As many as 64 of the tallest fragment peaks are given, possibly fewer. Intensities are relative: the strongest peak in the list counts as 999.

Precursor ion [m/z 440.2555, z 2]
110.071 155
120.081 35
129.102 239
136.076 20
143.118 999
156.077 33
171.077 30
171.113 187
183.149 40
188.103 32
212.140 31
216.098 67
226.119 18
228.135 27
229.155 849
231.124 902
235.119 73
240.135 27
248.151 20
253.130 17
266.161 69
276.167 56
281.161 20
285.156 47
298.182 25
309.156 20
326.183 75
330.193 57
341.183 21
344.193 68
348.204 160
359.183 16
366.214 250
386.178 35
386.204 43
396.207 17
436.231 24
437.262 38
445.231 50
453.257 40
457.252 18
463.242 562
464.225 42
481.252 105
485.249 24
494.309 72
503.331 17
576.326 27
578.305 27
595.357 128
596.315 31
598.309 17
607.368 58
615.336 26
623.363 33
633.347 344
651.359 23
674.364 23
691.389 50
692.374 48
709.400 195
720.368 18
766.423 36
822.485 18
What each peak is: immonium H 110.071 | a2 143.118 | b2 171.113 | NT-CO internal 188.103 | NT internal 216.098 | LN internal 228.135 | y2 229.155 | HP internal 235.119 | KH internal 266.161 | b3 285.156 | y5^2 298.182 | b6^2 326.183 | NTK internal 344.193 | y3-H2O 348.204 | y3 366.214 | b4 386.204 | NTKH internal 481.252 | y4 494.309 | y5 595.357 | a6 623.363 | b6-H2O 633.347 | b6 651.359 | y6-H2O 691.389 | y6-NH3 692.374 | y6 709.400 | y7 822.485
Putative IDs:
  GLNTKHPL | confident
Formula: C39H66N12O11; Calculated monoisotopic mass: 878.4974 Da; Bond coverage: 6 of 7; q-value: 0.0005; Protein match: Carboxylesterase type B domain-containing protein (cest-25, Q9BL43); Location: 339-346; Organism: Caenorhabditis elegans; Measured neutral mass: 878.496 Da; Order not fixed by the main ion series: P7-L8

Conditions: Sample origin: Caenorhabditis elegans. Experimental condition: strain: syp-4::ha(ie29); gfp::cosa-1(meIs8); genotype: HA-tagged SYP-4, GFP-tagged COSA-1; material: meiotic nuclei from germline; time: young adult (48 hours after L1); medium: peptone-enriched nematode growth medium with E. coli OP50; treatment: bait: anti-HA antibody (SYP-4::HA); extract: anti-HA immunoprecipitation, in-gel digestion. Enzyme: chymotrypsin.